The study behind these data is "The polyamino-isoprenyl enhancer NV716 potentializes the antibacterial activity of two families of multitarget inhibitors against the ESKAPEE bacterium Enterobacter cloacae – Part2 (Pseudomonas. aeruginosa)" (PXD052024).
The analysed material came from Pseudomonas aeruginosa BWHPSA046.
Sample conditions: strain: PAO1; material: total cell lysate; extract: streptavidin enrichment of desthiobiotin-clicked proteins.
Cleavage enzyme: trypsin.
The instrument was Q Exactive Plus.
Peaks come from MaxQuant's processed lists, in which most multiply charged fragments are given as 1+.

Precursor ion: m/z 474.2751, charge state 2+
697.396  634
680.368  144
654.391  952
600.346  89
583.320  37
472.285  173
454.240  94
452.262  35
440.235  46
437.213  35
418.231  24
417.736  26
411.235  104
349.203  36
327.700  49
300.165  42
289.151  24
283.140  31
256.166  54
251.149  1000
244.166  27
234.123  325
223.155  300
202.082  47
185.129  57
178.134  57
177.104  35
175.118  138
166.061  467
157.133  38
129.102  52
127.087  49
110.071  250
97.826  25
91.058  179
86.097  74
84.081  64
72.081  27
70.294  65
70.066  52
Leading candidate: LHPGQK[+43.0058]PK
Chance of being right: 75%
Precursor neutral mass: 946.536 Da
Annotation:
imm. P: 70.066
imm. K-NH3: 84.081
imm. L/I: 86.097
imm. H: 110.071
y1-H2O: 129.102
a2: 223.155
y2: 244.166
b2: 251.149
internal-PGQ: 283.140
internal-QK[+43.0058]: 300.165
y6++: 349.203
y7++: 417.736
internal-PGQK[+43.0058]: 454.240
y5-NH3: 583.320
y5: 600.346
y6-NH3: 680.368
y6: 697.396